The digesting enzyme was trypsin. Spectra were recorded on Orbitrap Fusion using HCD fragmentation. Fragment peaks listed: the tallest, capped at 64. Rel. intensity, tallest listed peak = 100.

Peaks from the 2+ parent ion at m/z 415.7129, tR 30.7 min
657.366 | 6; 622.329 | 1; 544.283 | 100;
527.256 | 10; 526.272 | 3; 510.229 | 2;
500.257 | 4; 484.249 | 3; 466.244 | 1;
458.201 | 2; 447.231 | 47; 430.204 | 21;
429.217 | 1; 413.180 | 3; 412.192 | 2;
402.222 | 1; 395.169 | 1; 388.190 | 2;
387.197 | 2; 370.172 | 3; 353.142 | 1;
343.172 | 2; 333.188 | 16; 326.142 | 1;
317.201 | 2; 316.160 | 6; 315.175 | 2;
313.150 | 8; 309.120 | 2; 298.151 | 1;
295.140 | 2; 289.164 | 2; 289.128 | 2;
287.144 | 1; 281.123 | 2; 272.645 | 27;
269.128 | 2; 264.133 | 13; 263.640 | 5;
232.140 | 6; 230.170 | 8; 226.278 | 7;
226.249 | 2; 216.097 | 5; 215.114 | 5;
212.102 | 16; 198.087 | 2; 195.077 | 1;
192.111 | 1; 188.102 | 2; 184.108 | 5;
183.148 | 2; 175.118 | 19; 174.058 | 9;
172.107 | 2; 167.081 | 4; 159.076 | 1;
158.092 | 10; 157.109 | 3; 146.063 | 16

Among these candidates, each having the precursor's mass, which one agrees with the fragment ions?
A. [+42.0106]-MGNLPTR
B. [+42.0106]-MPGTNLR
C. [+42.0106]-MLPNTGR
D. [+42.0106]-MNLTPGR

C fits best. Matched b and y ion counts: 4 for A, 3 for B, 9 for C and 4 for D.

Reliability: 99%
Interpreted peaks:
175.118 y1
232.140 y2
333.188 y3
447.231 y4
544.283 y5
272.645 y5^2
657.366 y6
174.058 b1
287.144 b2
157.109 y1-H2O
158.092 y1-NH3
215.114 y2-NH3
315.175 y3-H2O
316.160 y3-NH3
429.217 y4-H2O
430.204 y4-NH3
526.272 y5-H2O
527.256 y5-NH3
263.640 y5-H2O^2
264.133 y5-NH3^2
269.128 b2-H2O
146.063 a1
159.076 int(TG)
184.108 int(PN-CO)
188.102 int(NT-CO)
198.087 int(NT-H2O)
212.102 int(PN)
216.097 int(NT)
295.140 int(PNT-H2O)
313.150 int(PNT)
370.172 int(PNTG)